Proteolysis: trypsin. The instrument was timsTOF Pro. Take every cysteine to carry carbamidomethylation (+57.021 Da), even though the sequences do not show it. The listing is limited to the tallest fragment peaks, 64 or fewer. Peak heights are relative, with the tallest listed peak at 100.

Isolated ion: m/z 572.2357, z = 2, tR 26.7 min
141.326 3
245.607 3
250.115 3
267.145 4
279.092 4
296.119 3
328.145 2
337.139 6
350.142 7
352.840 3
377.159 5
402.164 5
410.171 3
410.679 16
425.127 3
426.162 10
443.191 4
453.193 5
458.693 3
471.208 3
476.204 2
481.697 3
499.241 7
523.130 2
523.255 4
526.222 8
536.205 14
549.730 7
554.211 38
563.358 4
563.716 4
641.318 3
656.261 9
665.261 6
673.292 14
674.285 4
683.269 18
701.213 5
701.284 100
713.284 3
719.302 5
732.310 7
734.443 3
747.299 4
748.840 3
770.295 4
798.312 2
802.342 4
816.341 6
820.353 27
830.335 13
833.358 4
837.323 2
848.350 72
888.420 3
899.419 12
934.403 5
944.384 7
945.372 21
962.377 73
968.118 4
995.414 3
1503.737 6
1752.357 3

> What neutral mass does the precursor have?
Mass (neutral) 1142.457 Da, computed as (m/z − 1.00728) × 2.

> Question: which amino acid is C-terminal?
Tyrosine [Y].

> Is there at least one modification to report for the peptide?
No, none to report.

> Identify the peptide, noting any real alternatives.
ETHGEFFNY
Confidence in the match: 99%

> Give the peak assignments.
- y2, 296.119
- y3, 443.191
- y5, 719.302
- b5, 554.211
- b6, 701.284
- b7, 848.350
- b8, 962.377
- b8 2+, 481.697
- y2-NH3, 279.092
- y3-NH3, 426.162
- b3-H2O, 350.142
- b5-H2O, 536.205
- b6-H2O, 683.269
- b7-H2O, 830.335
- b8-H2O, 944.384
- b8-NH3, 945.372
- a5, 526.222
- a6, 673.292
- a7, 820.353
- a8, 934.403
- precursor-NH3 2+, 563.716

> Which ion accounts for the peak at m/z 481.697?
Assignment for m/z 481.697: b8 2+, i.e. the first 8 residues (ETHGEFFN), charge 2+.

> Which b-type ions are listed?
b5, b6, b7 and b8.

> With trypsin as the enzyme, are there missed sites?
It has none.

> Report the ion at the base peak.
The ion b6 accounts for m/z 701.284: the first 6 residues (ETHGEF), charge 1+.